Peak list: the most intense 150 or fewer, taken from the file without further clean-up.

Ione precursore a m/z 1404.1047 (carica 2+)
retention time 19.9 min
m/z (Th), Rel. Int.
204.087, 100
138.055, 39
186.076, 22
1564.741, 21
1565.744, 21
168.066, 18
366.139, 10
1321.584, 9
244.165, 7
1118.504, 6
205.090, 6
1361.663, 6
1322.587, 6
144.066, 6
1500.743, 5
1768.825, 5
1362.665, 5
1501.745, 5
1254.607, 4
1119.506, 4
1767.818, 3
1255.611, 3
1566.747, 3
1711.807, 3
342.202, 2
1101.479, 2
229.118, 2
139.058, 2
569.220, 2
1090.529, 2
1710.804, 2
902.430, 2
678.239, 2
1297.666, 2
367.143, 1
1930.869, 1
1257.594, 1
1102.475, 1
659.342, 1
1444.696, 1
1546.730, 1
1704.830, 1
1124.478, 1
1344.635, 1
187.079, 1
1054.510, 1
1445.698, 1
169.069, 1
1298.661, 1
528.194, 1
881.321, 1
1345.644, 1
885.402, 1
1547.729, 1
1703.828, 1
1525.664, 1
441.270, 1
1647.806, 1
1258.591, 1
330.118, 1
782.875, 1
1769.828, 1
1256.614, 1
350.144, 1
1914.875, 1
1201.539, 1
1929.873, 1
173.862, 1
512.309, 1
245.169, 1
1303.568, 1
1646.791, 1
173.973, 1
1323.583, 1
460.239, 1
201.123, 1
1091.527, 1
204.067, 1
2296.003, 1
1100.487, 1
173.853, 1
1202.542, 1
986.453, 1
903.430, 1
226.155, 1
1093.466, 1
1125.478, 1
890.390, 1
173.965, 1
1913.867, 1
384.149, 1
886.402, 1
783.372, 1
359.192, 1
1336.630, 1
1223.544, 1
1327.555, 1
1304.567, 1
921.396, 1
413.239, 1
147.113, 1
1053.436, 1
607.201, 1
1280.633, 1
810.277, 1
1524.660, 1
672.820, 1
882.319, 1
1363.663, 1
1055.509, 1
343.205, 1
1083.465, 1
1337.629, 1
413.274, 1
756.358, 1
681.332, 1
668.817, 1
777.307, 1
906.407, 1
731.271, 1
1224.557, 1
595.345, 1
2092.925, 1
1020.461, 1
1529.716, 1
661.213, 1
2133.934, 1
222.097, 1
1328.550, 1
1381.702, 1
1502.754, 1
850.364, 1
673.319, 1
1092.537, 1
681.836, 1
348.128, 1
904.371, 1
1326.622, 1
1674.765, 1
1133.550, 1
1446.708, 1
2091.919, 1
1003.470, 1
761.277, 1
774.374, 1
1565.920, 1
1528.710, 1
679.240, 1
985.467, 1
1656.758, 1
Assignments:
* 138.055 = oxonium HexNAc fragment
* 139.058 = oxonium HexNAc fragment M+1
* 144.066 = oxonium HexNAc fragment
* 168.066 = oxonium HexNAc-2H2O
* 169.069 = oxonium HexNAc-2H2O M+1
* 186.076 = oxonium HexNAc-H2O
* 187.079 = oxonium HexNAc-H2O M+1
* 204.087 = oxonium HexNAc
* 205.090 = oxonium HexNAc M+1
* 226.155 = y2-18
* 229.118 = b2
* 244.165 = y2
* 245.169 = y2 M+1
* 342.202 = b3
* 343.205 = b3 M+1
* 366.139 = oxonium HexHexNAc
* 367.143 = oxonium HexHexNAc M+1
* 413.239 = int. ELVA
* 413.274 = a4
* 441.270 = b4
* 528.194 = oxonium Hex2HexNAc
* 595.345 = b6-64
* 659.342 = b6
* 885.402 = b8-17
* 886.402 = b8-17 M+1
* 902.430 = b8
* 903.430 = b8 M+1
* 1054.510 = b10-64
* 1055.509 = b10-64 M+1
* 1101.479 = b10-17
* 1102.475 = b10-17 M+1
* 1118.504 = b10
* 1119.506 = b10 M+1
* 1361.663 = Y0
* 1362.665 = Y0 M+1
* 1363.663 = Y0 M+2
* 1564.741 = Y1
* 1565.744 = Y1 M+1
* 1566.747 = Y1 M+2
* 1710.804 = Y1+Fuc
* 1711.807 = Y1+Fuc M+1
* 1767.818 = Y2
* 1768.825 = Y2 M+1
* 1769.828 = Y2 M+2
Best candidate: VELVAM[Oxidation]N[Glycan:HexNAc4Hex3Fuc1]ETDPK selected as M+1 [fairly confident, 90%]
Mods: oxidation on M6 and an N-glycan of composition HexNAc4Hex3Fuc1 on N7
Calculated mass: 2805.1883 Da
Bond coverage: 6 of 11
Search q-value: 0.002
Protein match: Glutamate receptor ionotropic, NMDA 2B (Grin2b, Q01097)
Location: 68-79
Organism: Mus musculus
Neutral mass: 2806.195 Da (M+1 peak)
Stretches of unproven order: V1-E2, A5-M6, N7-E8, T9-D10, P11-K12

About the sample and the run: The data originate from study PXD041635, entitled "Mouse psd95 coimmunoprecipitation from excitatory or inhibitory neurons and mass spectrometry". The material is from Mus musculus. Experimental condition: genotype: PSD95-GFP knock-in, Cre in CaMKII excitatory neurons; neuron type: excitatory; extract: GFP nanobody pull-down of PSD95 complexes. Proteolysis was carried out with trypsin. The peptide ions were fragmented by HCD; the mass spectrometer was LTQ.